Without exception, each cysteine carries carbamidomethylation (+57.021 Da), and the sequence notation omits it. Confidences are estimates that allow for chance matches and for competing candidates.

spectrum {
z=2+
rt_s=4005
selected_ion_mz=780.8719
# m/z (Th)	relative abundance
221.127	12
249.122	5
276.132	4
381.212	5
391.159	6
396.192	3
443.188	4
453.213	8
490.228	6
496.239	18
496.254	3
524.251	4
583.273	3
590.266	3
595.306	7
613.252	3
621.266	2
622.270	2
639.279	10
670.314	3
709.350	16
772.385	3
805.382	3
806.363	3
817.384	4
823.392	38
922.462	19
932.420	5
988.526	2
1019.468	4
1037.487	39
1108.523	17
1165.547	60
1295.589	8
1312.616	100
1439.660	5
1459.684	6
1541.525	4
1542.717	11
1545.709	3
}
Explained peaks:
- a2, 221.127
- b2, 249.122
- internal FGA, 276.132
- y3, 381.212
- internal FGAD, 391.159
- b3, 396.192
- internal DVNN, 443.188
- b4, 453.213
- y4, 496.239
- a5, 496.254
- b5, 524.251
- y11^2+, 583.273
- y5, 595.306
- b6-H2O, 621.266
- b6, 639.279
- y6, 709.350
- y7-H2O, 805.382
- y7-NH3, 806.363
- y7, 823.392
- y8, 922.462
- y9, 1037.487
- y10, 1108.523
- y11, 1165.547
- y12-NH3, 1295.589
- y12, 1312.616
- y13, 1459.684
Peptide matches:
* TFFGADVNNVDFSK	99%
Modified residues: none | Molecular formula: C71H101N17O23 | Monoisotopic mass: 1559.7256 Da | Error: +2.3 ppm | Cleavages seen: 11 of 13 | Observed mass: 1559.729 Da | Stretches of unproven order: F12-K14

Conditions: Protease for the digest: trypsin. The peptides were measured on timsTOF Pro.